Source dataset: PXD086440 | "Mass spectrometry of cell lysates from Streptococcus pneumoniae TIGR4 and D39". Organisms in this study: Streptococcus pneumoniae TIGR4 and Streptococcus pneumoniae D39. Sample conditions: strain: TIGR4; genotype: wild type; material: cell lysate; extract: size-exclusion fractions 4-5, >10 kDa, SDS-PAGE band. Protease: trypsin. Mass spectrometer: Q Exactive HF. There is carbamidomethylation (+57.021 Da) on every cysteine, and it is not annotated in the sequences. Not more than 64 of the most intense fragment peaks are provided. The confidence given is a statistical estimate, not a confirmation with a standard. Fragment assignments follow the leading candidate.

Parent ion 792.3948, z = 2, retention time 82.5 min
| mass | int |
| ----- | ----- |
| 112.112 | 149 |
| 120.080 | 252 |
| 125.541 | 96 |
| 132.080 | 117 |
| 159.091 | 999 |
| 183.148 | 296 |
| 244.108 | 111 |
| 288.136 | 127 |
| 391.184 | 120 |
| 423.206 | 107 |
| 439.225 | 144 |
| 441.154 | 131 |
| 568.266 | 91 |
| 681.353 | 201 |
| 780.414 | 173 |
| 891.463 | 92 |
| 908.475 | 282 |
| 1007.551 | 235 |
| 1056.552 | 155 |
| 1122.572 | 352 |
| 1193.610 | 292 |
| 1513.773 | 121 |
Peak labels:
mz,ion
120.080,imm(F)
159.091,imm(W)
244.108,int(GW)
391.184,b3
439.225,y3
568.266,y4
681.353,y5
780.414,y6
891.463,y7-NH3
908.475,y7
1007.551,y8
1122.572,y9
1193.610,y10
Putative peptide: FGWADVQVLETYR (prob. 99%)
PTMs: none
Molecular formula: C74H106N18O21
Theoretical neutral mass: 1582.7780 Da
Precursor error: -1.9 ppm
Intensity explained: 72%
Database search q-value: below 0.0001
Residues whose order the peaks leave open: F1-W3, T11-R13